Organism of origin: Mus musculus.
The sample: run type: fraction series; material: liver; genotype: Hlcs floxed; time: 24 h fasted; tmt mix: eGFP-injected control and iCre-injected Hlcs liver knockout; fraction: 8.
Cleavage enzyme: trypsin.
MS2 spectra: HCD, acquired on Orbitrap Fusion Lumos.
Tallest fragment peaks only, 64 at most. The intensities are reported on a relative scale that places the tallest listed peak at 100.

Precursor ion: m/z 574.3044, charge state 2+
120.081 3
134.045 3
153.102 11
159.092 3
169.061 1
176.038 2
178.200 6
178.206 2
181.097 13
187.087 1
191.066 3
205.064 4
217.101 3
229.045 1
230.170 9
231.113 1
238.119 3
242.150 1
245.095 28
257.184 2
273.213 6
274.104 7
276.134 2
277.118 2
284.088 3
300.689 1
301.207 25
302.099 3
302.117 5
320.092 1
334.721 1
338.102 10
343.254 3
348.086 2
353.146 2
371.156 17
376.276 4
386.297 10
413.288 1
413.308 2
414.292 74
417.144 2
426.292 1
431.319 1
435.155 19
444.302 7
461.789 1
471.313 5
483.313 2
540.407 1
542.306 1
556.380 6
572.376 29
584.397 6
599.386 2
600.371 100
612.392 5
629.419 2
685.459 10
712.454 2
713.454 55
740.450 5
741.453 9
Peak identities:
  134.045 y1
  191.066 y2
  338.102 y3
  435.155 y4
  301.207 b1
  414.292 b2
  600.371 b3
  713.454 b4
  274.104 y3-CH4SO
  320.092 y3-H2O
  371.156 y4-CH4SO
  417.144 y4-H2O
  273.213 a1
  386.297 a2
  572.376 a3
  685.459 a4
  542.306 parent-CH4SO++
  205.064 M[Oxidation]G internal
  217.101 PM[Oxidation]-CO internal
  245.095 PM[Oxidation] internal
  302.117 PM[Oxidation]G internal
  159.092 immonium W
  230.170 cleaved tag
Sequence: [TMT6plex]-ALWLPM[Oxidation]GD
Conf.: very high, 99%
Formula: C50[13C]4H83N10[15N]O14S; Monoisotopic mass: 1146.5946 Da; Precursor mass error: -0.3 ppm; Intensity explained: 77%; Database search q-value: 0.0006; Species: Mus musculus; Measured neutral mass: 1146.594 Da; Residues whose order the peaks leave open: none